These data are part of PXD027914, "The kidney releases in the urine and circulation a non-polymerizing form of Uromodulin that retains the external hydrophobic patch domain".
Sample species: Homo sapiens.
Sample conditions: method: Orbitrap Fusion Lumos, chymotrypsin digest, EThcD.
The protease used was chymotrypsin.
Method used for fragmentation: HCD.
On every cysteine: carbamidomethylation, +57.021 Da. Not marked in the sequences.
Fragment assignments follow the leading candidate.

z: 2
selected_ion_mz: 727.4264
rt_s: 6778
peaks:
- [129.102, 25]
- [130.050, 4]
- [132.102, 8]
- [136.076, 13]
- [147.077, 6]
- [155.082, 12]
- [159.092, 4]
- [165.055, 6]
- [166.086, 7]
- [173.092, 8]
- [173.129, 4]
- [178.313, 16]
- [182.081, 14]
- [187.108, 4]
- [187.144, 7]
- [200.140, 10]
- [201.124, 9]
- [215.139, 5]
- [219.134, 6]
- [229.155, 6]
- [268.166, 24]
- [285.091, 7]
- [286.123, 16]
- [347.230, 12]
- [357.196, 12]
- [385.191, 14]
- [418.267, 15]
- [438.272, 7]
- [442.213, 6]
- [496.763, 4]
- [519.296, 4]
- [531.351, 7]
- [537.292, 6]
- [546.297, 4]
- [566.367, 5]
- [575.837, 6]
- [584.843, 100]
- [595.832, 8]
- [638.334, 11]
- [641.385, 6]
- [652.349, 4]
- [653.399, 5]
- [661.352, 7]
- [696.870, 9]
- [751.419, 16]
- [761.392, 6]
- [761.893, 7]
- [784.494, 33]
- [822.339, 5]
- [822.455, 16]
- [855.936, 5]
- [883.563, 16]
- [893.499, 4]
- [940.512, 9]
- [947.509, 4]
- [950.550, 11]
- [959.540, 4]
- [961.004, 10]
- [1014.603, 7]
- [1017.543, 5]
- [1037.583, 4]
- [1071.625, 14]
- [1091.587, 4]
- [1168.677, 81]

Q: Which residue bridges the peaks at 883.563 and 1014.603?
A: The spacing comes out at 131.040. That corresponds to methionine (M), residue mass 131.040.

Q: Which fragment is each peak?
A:
y1 +L: 132.102
y2 +S: 219.134
y3 +K: 347.230
y4 +A: 418.267
y5 +I: 531.351
y8 +GPV: 784.494
y9 +V: 883.563
y10 +M: 1014.603
y11 +G: 1071.625
y12 +P: 1168.677
y12^2+: 584.843
y13^2+ +I: 641.385
b2 +AT: 173.092
y2-H2O: 201.124
y12-H2O^2+: 575.837
b2-H2O: 155.082
b3-H2O: 268.166
b7-H2O: 652.349
int TI-CO: 187.144
int AK: 200.140
int TI: 215.139
int PGM: 286.123
int PGMV: 385.191
int PGMVG: 442.213

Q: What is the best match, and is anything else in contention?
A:
- ATIPGMVGPVIAKSL (0.99)

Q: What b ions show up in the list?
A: b2.